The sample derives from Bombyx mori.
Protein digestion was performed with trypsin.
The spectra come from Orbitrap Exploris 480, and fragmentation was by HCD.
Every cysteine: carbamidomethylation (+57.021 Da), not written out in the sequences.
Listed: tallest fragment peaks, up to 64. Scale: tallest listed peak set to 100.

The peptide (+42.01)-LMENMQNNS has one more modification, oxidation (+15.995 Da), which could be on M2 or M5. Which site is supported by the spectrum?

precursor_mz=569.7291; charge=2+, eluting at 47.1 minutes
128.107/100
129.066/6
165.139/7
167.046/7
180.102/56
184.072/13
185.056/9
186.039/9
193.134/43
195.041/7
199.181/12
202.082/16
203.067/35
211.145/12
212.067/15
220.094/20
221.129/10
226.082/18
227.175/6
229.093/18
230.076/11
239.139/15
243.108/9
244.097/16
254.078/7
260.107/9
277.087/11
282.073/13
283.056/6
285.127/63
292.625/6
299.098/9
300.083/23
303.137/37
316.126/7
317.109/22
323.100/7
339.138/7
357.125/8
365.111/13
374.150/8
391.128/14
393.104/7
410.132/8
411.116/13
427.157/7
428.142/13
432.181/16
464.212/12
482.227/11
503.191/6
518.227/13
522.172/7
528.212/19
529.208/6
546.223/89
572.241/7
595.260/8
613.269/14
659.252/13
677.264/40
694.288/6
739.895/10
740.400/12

Modified at M2: (+42.01)-LM(+15.99)ENMQNNS. The signal assigned to b2 at 303.137, b3 at 432.181 and b4 at 546.223 is compatible with M2 and not with M5.

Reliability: good
What each peak is:
| m/z | ion |
|---|---|
| 128.11 | a1 |
| 202.08 | y2-18 |
| 203.07 | y2-17 |
| 220.09 | y2 |
| 229.09 | int(NN) |
| 239.14 | b2-64 |
| 243.11 | int(QN) |
| 260.11 | int(MQ) |
| 277.09 | int(M(+15.99)E) |
| 285.13 | b2-18 |
| 303.14 | b2 |
| 316.13 | y3-18 |
| 317.11 | y3-17 |
| 374.15 | int(NMQ) |
| 391.13 | int(M(+15.99)EN) |
| 432.18 | b3 |
| 482.23 | b4-64 |
| 503.19 | int(ENMQ) |
| 518.23 | a4 |
| 522.17 | int(M(+15.99)ENM) |
| 528.21 | b4-18 |
| 546.22 | b4 |
| 613.27 | b5-64 |
| 659.25 | b5-18 |
| 677.26 | b5 |